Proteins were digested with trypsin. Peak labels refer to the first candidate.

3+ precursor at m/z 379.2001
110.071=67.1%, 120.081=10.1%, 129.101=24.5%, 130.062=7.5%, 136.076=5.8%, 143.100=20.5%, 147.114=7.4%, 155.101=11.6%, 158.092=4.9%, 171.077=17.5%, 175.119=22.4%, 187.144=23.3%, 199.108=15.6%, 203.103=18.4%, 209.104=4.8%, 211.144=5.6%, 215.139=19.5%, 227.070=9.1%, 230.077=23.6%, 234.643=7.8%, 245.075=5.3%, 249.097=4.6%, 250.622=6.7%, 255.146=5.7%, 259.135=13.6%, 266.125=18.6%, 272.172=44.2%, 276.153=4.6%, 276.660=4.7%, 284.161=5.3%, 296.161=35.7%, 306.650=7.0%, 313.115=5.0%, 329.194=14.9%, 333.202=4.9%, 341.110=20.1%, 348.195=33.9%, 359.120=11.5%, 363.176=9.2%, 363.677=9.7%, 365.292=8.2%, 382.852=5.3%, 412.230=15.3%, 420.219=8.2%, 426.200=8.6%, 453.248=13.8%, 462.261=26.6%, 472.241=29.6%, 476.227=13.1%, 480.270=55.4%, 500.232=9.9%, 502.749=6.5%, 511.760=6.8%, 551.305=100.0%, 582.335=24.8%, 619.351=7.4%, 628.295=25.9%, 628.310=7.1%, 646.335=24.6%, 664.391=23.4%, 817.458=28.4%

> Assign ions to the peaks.
| m/z | ion |
|---|---|
| 551.31 | y(5) |
| 110.07 | H immonium |
| 480.27 | y(4) |
| 272.17 | y(2) |
| 472.24 | b(9)-H2O++ |
| 462.26 | y(4)-H2O |
| 664.39 | y(6) |
| 175.12 | y(1) |
| 341.11 | internal EDN-H2O |
| 215.14 | a(2) |
| 359.12 | internal EDN |
| 511.76 | y(9)++ |
| 502.75 | y(9)-H2O++ |
| 255.15 | y(2)-NH3 |
| 158.09 | y(1)-NH3 |

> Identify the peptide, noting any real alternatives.
1) IEDNLAAHPR (very high, 99%)

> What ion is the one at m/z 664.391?
What appears at m/z 664.391 is y(6), namely the last 6 residues (LAAHPR), charge 1+.

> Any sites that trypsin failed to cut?
No.

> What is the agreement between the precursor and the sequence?
m/z calculated: 379.2000. Resulting error: +0.3 ppm.